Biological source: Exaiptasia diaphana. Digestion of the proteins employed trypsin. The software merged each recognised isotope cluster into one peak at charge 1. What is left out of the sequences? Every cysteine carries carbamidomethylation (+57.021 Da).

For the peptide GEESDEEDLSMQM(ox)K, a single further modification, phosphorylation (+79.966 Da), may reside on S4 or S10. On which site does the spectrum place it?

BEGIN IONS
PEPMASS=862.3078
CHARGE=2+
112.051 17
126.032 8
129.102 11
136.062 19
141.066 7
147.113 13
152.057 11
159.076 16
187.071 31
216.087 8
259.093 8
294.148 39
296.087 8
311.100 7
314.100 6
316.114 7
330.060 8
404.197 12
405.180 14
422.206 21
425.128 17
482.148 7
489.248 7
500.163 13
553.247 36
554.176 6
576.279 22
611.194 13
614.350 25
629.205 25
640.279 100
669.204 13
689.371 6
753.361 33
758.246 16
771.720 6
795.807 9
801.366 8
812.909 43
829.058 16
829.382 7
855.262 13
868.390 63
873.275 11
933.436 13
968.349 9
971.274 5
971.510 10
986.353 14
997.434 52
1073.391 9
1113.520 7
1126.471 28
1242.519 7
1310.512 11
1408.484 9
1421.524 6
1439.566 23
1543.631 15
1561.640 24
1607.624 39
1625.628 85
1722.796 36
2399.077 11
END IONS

The site is S4: GEES(ph)DEEDLSMQM(ox)K. For y5 at 640.279, y7 at 868.390 and y8 at 997.434, S4 gives a match and placement on S10 gives none.

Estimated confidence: 0.99
Labelled peaks: {"147.113": "y1 +K", "294.148": "y2 +M(ox)", "422.206": "y3 +Q", "553.247": "y4 +M", "640.279": "y5 +S", "753.361": "y6 +L", "868.390": "y7 +D", "997.434": "y8 +E", "1126.471": "y9 +E", "187.071": "b2 +GE", "316.114": "b3 +E", "129.102": "y1-H2O", "404.197": "y3-H2O", "405.180": "y3-NH3", "489.248": "y4-CH4SO", "576.279": "y5-CH4SO", "933.436": "y8-CH4SO", "1310.512": "y11-H3PO4", "1439.566": "y12-H3PO4", "500.163": "b5-H3PO4", "629.205": "b6-H3PO4", "758.246": "b7-H3PO4", "873.275": "b8-H3PO4", "986.353": "b9-H3PO4", "1073.391": "b10-H3PO4", "159.076": "a2", "259.093": "EE internal"}